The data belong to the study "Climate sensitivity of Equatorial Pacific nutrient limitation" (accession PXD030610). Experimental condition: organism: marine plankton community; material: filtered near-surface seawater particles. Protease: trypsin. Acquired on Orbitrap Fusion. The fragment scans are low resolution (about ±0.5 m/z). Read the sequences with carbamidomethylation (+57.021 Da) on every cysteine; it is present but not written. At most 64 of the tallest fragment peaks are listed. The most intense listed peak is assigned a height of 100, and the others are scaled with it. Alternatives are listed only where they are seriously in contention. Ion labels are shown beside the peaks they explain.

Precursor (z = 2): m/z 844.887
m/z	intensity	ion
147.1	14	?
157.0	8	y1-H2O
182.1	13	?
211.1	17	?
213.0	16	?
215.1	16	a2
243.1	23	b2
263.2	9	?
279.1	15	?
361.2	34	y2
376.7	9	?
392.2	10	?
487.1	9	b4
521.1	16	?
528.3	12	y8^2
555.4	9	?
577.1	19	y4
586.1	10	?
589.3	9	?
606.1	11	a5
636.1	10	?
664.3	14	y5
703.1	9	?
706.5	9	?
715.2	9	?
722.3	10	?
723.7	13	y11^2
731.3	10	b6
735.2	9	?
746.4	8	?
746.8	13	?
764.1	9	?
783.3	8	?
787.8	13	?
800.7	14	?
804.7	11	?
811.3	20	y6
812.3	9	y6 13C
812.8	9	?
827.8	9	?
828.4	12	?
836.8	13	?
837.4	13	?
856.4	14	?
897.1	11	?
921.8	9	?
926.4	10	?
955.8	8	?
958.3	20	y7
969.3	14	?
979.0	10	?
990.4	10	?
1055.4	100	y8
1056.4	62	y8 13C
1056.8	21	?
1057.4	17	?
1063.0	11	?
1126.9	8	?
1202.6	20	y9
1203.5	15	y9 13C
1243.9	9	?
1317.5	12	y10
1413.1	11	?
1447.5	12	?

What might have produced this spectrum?
LEEDFPFFSTDWR
Match confidence: 99%
Other candidates: nothing close